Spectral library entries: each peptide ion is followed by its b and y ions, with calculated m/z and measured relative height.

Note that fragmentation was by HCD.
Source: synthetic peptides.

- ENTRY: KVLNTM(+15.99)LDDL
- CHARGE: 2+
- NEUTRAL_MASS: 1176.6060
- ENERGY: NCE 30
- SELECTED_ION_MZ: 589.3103
#mz | height | annotation
132.102 | 73 | y1
228.171 | 17 | b2
247.129 | 100 | y2
278.676 | 2 | b5^2
341.255 | 49 | b3
352.194 | 18 | b6^2
362.156 | 15 | y3
408.736 | 3 | b7^2
455.298 | 16 | b4
466.250 | 5 | b8^2
475.240 | 9 | y4
523.763 | 4 | b9^2
556.345 | 21 | b5
622.275 | 5 | y5
703.381 | 58 | b6
723.323 | 5 | y6
816.465 | 33 | b7
837.366 | 2 | y7
931.492 | 64 | b8
950.450 | 2 | y8
1046.519 | 96 | b9

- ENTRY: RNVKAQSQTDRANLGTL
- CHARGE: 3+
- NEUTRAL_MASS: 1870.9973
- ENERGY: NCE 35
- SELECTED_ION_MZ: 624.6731
#mz | height | annotation
132.102 | 35 | y1
233.150 | 35 | y2
271.151 | 5 | b2
285.180 | 5 | b5^2
290.171 | 2 | y3
349.209 | 6 | b6^2
370.220 | 31 | b3
392.725 | 6 | b7^2
430.235 | 2 | y8^2
498.315 | 16 | b4
507.278 | 2 | b9^2
569.352 | 10 | b5
642.842 | 7 | b11^2
678.361 | 7 | b12^2
697.410 | 9 | b6
735.382 | 87 | b13^2
744.436 | 7 | y7
791.924 | 16 | b14^2
801.434 | 3 | y15^2
820.435 | 100 | b15^2
859.463 | 8 | y8
870.959 | 15 | b16^2
960.511 | 23 | y9
1088.569 | 10 | y10
1128.576 | 10 | b10
1175.601 | 14 | y11

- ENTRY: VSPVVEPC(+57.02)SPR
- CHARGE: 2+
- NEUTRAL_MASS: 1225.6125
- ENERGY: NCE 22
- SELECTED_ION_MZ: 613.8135
#mz | height | annotation
187.108 | 2 | b2
383.229 | 4 | b4
482.297 | 4 | b5
520.763 | 100 | y9^2
564.279 | 6 | y10^2
611.340 | 5 | b6
616.287 | 10 | y5
745.330 | 8 | y6
844.398 | 8 | y7
943.467 | 1 | y8
1040.519 | 3 | y9

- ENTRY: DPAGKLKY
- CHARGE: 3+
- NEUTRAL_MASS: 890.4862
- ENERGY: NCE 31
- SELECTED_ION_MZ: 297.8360
#mz | height | annotation
182.081 | 92 | y1
212.134 | 4 | y3^2
213.087 | 100 | b2
276.181 | 6 | y4^2
284.124 | 64 | b3
291.666 | 5 | b6^2
304.692 | 25 | y5^2
310.176 | 95 | y2
340.211 | 28 | y6^2
341.146 | 34 | b4
355.713 | 3 | b7^2
423.260 | 37 | y3
469.241 | 11 | b5
551.355 | 8 | y4
582.325 | 6 | b6
608.377 | 46 | y5
679.414 | 5 | y6

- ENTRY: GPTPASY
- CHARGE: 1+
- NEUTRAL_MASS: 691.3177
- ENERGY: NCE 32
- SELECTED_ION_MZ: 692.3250
#mz | height | annotation
155.081 | 19 | b2
182.081 | 10 | y1
256.129 | 42 | b3
269.113 | 33 | y2
340.150 | 7 | y3
424.219 | 8 | b5
437.203 | 100 | y4
511.251 | 8 | b6